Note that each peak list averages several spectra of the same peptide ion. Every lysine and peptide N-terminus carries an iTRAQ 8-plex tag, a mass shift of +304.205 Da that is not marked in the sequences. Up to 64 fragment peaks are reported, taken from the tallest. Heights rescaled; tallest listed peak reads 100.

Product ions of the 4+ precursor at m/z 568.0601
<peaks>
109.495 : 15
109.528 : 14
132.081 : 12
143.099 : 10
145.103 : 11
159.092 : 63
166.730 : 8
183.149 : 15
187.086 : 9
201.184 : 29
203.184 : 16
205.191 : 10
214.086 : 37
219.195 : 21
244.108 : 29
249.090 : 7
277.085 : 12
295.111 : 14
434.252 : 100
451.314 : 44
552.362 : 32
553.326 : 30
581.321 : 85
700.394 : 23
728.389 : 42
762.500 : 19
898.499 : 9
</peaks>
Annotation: [(451.314, "y1+"), (552.362, "y2+"), (762.500, "y4+"), (434.252, "b1+"), (581.321, "b2+"), (728.389, "b3+"), (898.499, "b5+"), (553.326, "a2+"), (700.394, "a3+"), (244.108, "int(GW)"), (249.090, "int(M[+15.9949]E-CO)"), (277.085, "int(M[+15.9949]E)"), (295.111, "int(FM[+15.9949])"), (159.092, "Imm-W")]
First choice: EFFLGWFM[+15.9949]EPLTK
Confidence: 0.60
Other possibilities: EFFLGW[+15.9949]FMEPLTK, probability 0.40

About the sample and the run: Taxonomy: Arabidopsis thaliana. MS/MS fragmentation: HCD.